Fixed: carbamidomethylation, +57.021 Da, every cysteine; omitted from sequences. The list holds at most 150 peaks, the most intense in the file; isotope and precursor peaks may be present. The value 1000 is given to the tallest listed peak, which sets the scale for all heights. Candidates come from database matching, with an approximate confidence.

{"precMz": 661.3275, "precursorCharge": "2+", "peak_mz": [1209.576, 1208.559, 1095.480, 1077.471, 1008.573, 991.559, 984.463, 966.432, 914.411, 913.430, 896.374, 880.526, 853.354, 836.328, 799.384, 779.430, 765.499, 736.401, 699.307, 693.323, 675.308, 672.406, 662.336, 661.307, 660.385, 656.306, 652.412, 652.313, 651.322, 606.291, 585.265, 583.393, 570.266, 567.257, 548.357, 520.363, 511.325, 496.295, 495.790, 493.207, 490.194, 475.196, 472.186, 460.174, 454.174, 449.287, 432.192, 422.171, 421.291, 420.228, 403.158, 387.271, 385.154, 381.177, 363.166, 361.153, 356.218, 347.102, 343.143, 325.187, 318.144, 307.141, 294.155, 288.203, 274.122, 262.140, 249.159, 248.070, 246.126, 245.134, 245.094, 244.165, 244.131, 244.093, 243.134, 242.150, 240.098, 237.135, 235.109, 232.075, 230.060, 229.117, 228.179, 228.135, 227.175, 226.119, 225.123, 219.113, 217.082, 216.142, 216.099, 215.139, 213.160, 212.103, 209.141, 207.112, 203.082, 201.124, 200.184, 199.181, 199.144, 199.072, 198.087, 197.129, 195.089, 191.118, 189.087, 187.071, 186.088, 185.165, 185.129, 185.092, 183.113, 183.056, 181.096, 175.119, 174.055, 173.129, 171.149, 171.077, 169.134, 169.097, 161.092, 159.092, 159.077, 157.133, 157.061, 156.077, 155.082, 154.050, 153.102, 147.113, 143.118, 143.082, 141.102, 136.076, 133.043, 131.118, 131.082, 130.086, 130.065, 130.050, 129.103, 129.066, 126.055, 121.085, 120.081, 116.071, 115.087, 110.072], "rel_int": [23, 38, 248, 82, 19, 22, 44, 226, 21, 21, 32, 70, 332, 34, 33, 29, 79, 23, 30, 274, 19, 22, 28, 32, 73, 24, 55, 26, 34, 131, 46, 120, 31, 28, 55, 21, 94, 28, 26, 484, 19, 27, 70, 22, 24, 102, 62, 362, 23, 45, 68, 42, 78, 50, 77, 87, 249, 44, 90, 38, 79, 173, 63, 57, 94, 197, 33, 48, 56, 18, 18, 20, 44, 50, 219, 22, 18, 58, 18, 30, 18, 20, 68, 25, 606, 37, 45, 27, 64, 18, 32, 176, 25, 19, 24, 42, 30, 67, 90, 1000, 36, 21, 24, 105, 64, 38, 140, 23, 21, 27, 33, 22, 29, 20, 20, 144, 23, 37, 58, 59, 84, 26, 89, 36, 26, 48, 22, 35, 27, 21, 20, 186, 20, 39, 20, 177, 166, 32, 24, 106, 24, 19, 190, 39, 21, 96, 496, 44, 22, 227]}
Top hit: ILEM[Oxidation]VHSYADK
Chance of being right: 0.95
Alternatives: n/a
Molecular formula: C58H92N14O19S; Backbone bonds with an ion: 5 of 10; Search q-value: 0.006; Precursor neutral mass: 1320.640 Da; Order not shown by the fragments: M4-A9
Marked peaks:
199.181: a2
227.175: b2
356.218: b3
1095.480: y9
110.072: immonium H
966.432: y8
262.140: y2
129.103: y1-H2O
147.113: y1
136.076: immonium Y
130.086: y1-NH3
200.184: a2+i
1077.471: y9-H2O
228.179: b2+i
244.131: y2-H2O
1208.559: y10
245.134: y2-H2O+i

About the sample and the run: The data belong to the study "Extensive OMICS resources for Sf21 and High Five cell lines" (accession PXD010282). The study covers Spodoptera frugiperda and Trichoplusia ni. Recorded for this sample: strain: Sf21; material: cells; extract: tryptic peptides, high pH reversed-phase prefractionated; method: MaxQuant Andromeda peak list, HCD FTMS. The digestion used trypsin. Processing: isotope clusters collapsed and converted to charge 1; other peaks left as measured.